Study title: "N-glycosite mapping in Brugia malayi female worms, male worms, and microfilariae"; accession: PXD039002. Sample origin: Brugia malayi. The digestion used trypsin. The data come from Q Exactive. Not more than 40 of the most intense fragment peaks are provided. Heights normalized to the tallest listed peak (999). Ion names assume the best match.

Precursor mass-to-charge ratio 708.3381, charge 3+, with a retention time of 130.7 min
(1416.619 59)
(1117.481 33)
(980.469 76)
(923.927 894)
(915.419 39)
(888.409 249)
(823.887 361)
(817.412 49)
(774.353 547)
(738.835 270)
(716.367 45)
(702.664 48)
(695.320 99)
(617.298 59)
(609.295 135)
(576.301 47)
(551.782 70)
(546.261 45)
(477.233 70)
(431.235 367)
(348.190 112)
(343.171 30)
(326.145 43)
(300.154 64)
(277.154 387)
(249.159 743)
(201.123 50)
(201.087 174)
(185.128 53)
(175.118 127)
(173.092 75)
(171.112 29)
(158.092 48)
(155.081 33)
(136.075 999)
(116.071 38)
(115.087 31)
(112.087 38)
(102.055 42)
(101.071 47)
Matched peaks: 175.118 y1 +R | 431.235 y4 +AGQ | 546.261 y5 +D | 617.298 y6 +A | 716.367 y7 +V | 817.412 y8 +T | 551.782 y10^2 +RE | 609.295 y11^2 +D | 695.320 y13^2 +GD | 738.835 y14^2 +S | 774.353 y15^2 +A | 823.887 y16^2 +V | 888.409 y17^2 +E | 923.927 y18^2 +A | 980.469 y19^2 +L | 277.154 b2 +YL | 348.190 b3 +A | 477.233 b4 +E | 576.301 b5 +V | 158.092 y1-17 | 343.171 y3-17 | 915.419 y18-17^2 | 249.159 a2 | 702.664 parent-17^3 | 171.112 internal VA | 173.092 internal AE-28 | 185.128 internal LA | 201.087 internal AE | 201.123 internal TV | 300.154 internal AEV | 101.071 imm. Q | 102.055 imm. E | 112.087 imm. R-17 | 136.075 imm. Y
Candidate: YLAEVASGDDRETVADAGQR (99%)
Modifications: none
Formula: C87H139N27O35
Monoisotopic mass: 2121.9927 Da
Precursor error: -0.1 ppm
Intensity explained: 96%
Protein: 14-3-3 zeta (Bm4259, A0A1P6C0L5)
Residues: 129-148
Measured neutral mass: 2121.992 Da